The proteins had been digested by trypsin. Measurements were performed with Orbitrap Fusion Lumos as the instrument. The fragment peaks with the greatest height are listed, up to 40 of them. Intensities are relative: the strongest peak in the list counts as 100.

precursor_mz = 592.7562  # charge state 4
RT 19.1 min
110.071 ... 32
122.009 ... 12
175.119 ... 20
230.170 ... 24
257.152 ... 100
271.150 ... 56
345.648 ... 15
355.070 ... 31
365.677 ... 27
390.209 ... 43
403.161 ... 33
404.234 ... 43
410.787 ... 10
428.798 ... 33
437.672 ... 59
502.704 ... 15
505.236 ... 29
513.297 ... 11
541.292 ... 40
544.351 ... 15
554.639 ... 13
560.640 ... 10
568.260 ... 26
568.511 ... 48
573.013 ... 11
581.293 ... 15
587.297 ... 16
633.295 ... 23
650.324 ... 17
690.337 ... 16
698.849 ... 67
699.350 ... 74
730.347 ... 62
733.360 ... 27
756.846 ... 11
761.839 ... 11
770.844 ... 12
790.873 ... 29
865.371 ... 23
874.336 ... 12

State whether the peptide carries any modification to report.
Yes, the following: a TMT 6/10/11-plex tag on the N-terminus, methylthio (MMTS) blocking on C4 and phosphorylation on S6.

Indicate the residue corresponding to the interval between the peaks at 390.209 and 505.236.
The gap equals 115.027 and corresponds to aspartate (D), which has a residue mass of 115.027.

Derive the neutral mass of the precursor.
That works out to 2366.996 Da: (m/z − 1.00728) × 4.

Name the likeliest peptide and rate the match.
(+229.16)-SSHC(+45.99)DS(+79.97)PPRSQTPQDTNR [near certain, 99%]

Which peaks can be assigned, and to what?
110.071 -> Imm-H, 175.119 -> y1, 230.170 -> tag ion, 271.150 -> b3(2+), 345.648 -> b4(2+), 365.677 -> y6(2+), 390.209 -> y3, 403.161 -> b5(2+), 404.234 -> b2, 437.672 -> b6-H3PO4(2+), 505.236 -> y4, 513.297 -> a3, 541.292 -> b3, 568.260 -> p-H3PO4(4+), 568.511 -> p-H3PO4(4+) isotope, 633.295 -> y5, 650.324 -> y11(2+), 690.337 -> y12-NH3(2+), 698.849 -> y12(2+), 699.350 -> y12(2+) isotope, 730.347 -> y6, 733.360 -> y13-H3PO4(2+), 770.844 -> b12-H3PO4(2+), 790.873 -> y14-H3PO4(2+), 865.371 -> y15-H3PO4(2+), 874.336 -> b6-H3PO4

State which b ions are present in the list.
b2, b3, b4 and b5.

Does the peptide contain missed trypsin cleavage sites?
After R9; 1 in total.

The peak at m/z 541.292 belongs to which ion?
m/z 541.292: b3, the first 3 residues (SSH), charge 1+.

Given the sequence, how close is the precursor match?
That is an error of +0.9 ppm, since the calculated m/z is 592.7557.